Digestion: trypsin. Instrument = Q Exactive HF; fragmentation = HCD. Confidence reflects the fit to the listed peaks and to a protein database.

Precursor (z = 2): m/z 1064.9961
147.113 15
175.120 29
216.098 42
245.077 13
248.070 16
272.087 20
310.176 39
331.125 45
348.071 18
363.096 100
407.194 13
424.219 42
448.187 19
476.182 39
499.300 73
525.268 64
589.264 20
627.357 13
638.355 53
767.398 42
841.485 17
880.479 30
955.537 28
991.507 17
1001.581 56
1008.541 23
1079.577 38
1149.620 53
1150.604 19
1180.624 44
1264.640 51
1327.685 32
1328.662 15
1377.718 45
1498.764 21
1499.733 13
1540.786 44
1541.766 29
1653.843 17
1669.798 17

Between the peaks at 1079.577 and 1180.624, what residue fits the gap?
The gap amounts to 101.047; the matching residue is threonine (T) at residue mass 101.048.

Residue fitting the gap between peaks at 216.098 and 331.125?
The spacing comes out at 115.027. That corresponds to aspartate (D), residue mass 115.027.

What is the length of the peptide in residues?
19 residues.

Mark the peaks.
147.113 is y1 +K, 310.176 is y2 +Y, 424.219 is y3 +N, 525.268 is y4 +T, 638.355 is y5 +L, 767.398 is y6 +E, 880.479 is y7 +L, 1008.541 is y8 +Q, 1079.577 is y9 +A, 1180.624 is y10 +T, 1327.685 is y11 +F, 1498.764 is y13 +GN, 1669.798 is y15 +GN, 216.098 is b2 +TN, 331.125 is b3 +D, 407.194 is y3-NH3, 991.507 is y8-NH3, 245.077 is int. DE

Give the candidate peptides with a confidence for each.
TNDEGNGNFTAQLELTNYK - secure, 99%

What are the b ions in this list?
b2 and b3.

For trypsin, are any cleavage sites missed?
None were missed.

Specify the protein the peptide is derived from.
Disorganized muscle protein 1 (dim-1, Q18066, Caenorhabditis elegans), residues 583 to 601.